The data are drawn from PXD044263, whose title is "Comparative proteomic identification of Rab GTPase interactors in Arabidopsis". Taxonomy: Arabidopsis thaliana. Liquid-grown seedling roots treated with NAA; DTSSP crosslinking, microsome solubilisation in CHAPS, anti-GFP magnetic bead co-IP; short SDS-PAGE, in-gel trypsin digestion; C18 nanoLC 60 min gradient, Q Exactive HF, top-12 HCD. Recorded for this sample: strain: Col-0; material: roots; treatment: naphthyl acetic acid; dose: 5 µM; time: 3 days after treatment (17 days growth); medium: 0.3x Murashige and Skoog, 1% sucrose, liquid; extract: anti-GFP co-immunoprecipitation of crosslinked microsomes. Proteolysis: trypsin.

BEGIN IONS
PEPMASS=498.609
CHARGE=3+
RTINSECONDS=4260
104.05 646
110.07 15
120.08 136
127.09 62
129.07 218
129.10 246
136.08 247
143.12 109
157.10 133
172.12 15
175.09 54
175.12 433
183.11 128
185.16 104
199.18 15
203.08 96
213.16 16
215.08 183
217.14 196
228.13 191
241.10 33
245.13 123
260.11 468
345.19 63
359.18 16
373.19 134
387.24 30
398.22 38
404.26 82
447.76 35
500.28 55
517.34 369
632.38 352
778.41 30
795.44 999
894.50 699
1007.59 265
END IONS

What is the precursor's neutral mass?
1492.805 Da, obtained as 3 × (m/z − 1.00728).

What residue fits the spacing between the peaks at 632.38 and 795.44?
gap=163.06; residue=tyrosine (Y); residue mass=163.06

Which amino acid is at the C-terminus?
Residue: arginine (R).

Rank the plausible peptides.
GAVGAMLVYDITKR, confident, 99%

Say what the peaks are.
m/z 104.05: immonium M
m/z 129.07: b2
m/z 129.10: VG-CO internal
m/z 136.08: immonium Y
m/z 157.10: VG internal
m/z 175.09: AM-CO internal
m/z 175.12: y1
m/z 185.16: LV-CO internal
m/z 203.08: AM internal
m/z 213.16: LV internal
m/z 217.14: ML-CO internal
m/z 228.13: b3
m/z 245.13: ML internal
m/z 260.11: GAM internal
m/z 359.18: VGAM internal
m/z 373.19: GAML internal
m/z 387.24: y3-NH3
m/z 398.22: y6++
m/z 404.26: y3
m/z 447.76: y7++
m/z 517.34: y4
m/z 632.38: y5
m/z 778.41: y6-NH3
m/z 795.44: y6
m/z 894.50: y7
m/z 1007.59: y8